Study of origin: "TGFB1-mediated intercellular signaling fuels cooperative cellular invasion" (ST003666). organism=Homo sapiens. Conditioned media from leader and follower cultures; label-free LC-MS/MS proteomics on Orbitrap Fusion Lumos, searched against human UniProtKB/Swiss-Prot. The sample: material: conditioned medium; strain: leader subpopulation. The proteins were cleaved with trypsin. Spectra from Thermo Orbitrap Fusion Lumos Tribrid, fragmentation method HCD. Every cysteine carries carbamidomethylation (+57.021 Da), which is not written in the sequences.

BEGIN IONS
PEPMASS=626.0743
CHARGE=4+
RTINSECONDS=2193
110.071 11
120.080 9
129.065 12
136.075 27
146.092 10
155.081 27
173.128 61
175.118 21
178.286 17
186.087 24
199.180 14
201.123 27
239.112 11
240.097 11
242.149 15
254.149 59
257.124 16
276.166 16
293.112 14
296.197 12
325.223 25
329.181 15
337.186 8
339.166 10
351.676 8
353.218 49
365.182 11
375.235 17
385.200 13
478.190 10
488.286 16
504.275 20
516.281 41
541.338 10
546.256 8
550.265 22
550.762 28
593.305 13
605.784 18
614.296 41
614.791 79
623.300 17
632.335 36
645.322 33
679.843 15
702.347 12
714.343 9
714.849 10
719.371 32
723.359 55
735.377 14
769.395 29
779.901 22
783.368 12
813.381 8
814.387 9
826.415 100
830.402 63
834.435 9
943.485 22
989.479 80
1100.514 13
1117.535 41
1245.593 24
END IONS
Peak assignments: 826.415 y7, 989.479 y8, 614.791 y10-17(2+), 830.402 b8, 173.128 internal-IS-28, 254.149 b3, 723.359 y12(2+), 353.218 b4, 1117.535 y9, 614.296 y10-18(2+), 516.281 b5, 632.335 y5, 645.322 b6, 769.395 y6, 550.762 y9-17(2+), 201.123 internal-IS, 155.081 b2, 136.075 imm(Y), 325.223 a4, 1245.593 y10, 186.087 internal-GQ, 943.485 b9, 779.901 y13(2+), 550.265 y9-18(2+), 175.118 y1, 504.275 y4, 375.235 y3, 623.300 y10(2+), 276.166 y2, 257.124 internal-QQ, 488.286 a5, 329.181 internal-SIQ, 679.843 y11(2+), 242.149 internal-QL, 293.112 internal-YE, 1100.514 y9-17, 385.200 y6(2+), 702.347 b7, 110.071 imm(H), 478.190 internal-YEGQ, 714.849 y12-17(2+), 814.387 b8-17 13C, 813.381 b8-17
Candidate sequences: {"PGVVYEGQLISIQQYGHQEVTR": "99%"}
Modified residues: none; Elemental formula: C111H173N31O35; Theoretical neutral mass: 2500.2710 Da; Mass error: -1.2 ppm; Matched intensity: 83%; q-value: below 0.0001; Residues the ladder does not order: P1-G2